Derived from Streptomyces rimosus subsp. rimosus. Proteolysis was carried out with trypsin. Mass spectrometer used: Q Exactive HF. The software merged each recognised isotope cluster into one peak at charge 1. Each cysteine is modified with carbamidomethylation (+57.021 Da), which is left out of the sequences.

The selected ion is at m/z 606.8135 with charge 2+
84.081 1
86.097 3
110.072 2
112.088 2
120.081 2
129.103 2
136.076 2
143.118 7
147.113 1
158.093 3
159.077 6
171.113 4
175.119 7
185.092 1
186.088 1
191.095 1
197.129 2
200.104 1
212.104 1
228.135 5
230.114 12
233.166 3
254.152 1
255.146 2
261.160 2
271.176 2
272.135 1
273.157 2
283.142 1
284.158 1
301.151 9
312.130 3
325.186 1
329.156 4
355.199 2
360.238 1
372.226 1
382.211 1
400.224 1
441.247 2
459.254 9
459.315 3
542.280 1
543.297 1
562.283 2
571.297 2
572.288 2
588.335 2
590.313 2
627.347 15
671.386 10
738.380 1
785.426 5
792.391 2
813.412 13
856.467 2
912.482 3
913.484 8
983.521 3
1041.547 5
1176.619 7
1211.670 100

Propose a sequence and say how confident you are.
#1 TGAAVGEPAPAGSK: 0.99

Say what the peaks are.
147.113 -> y1 | 459.254 -> y5 | 627.347 -> y7 | 813.412 -> y9 | 912.482 -> y10 | 983.521 -> y11 | 159.077 -> b2 | 230.114 -> b3 | 301.151 -> b4 | 400.224 -> b5 | 129.103 -> y1-H2O | 273.157 -> y3-H2O | 441.247 -> y5-H2O | 738.380 -> y8-H2O | 212.104 -> b3-H2O | 283.142 -> b4-H2O | 382.211 -> b5-H2O | 372.226 -> a5 | 200.104 -> int. GAA | 228.135 -> int. AVG | 84.081 -> imm(K-NH3)

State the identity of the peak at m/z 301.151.
The annotation at m/z 301.151 is b4, which stands for the first 4 residues (TGAA), charge 1+.

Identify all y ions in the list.
y1, y5, y7, y9, y10 and y11.